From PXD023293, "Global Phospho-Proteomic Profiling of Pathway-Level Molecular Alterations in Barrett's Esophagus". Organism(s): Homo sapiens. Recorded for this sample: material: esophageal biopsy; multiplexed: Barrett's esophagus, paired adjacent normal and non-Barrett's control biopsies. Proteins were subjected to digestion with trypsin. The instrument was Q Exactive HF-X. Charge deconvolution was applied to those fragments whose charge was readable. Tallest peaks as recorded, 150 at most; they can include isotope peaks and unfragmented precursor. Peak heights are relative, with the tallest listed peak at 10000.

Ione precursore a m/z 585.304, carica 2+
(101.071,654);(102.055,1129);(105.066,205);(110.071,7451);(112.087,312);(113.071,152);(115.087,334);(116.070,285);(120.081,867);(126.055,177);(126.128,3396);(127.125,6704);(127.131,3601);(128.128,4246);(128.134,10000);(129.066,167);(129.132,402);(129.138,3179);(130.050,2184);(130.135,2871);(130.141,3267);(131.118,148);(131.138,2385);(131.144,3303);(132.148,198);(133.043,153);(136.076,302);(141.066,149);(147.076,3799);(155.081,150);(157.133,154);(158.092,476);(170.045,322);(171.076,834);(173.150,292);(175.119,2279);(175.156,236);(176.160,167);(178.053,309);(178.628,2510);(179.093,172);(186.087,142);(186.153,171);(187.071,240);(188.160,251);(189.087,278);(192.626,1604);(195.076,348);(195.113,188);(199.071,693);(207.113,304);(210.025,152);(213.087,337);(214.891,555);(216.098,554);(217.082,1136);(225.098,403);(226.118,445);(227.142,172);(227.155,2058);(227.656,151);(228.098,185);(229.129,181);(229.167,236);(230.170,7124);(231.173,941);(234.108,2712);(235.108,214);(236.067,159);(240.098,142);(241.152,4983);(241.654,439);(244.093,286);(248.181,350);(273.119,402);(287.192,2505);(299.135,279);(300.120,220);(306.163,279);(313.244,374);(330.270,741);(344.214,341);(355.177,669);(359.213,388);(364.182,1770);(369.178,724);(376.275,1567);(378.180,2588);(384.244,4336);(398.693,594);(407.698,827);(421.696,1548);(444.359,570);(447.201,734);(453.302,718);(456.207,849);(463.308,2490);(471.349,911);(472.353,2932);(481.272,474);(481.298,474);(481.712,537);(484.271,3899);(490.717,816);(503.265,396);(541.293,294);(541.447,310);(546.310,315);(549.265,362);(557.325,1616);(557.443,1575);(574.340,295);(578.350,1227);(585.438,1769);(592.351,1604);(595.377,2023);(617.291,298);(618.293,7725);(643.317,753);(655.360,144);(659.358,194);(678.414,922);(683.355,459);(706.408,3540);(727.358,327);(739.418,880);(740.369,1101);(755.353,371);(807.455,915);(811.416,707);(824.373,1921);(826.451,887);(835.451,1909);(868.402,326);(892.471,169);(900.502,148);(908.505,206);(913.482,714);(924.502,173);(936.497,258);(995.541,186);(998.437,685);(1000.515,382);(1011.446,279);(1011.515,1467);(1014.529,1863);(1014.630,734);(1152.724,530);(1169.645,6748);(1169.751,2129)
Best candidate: [+229.1629]-GPPPQETSQ
Confidence: 99%
Monoisotopic mass: 1168.5927 Da
Bond coverage: 8 of 8
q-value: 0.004
Protein: Isoform 3 of Myosin-11 (MYH11, P35749-3)
Protein positions: 1937-1945
Species: Homo sapiens
Observed mass: 1168.593 Da
Labelled peaks:
tag reporter	128.13
intact tag	230.17
tag reporter	127.13
b2	384.24
tag reporter	128.13
y1	147.08
tag reporter	127.13
b5	706.41
tag reporter	126.13
tag reporter	131.14
tag reporter	130.14
tag reporter	129.14
tag reporter	130.14
y2	234.11
b1	287.19
tag reporter	131.14
b6	835.45
b4	578.35
y2-NH3	217.08
imm E	102.06
intact tag isotope	231.17
a5	678.41
a6	807.46
a3	453.30
imm Q	101.07
y2-H2O	216.10
b3	481.30
tag reporter	129.13
b7	936.50
a7	908.51
tag reporter isotope	132.15
y1-H2O	129.07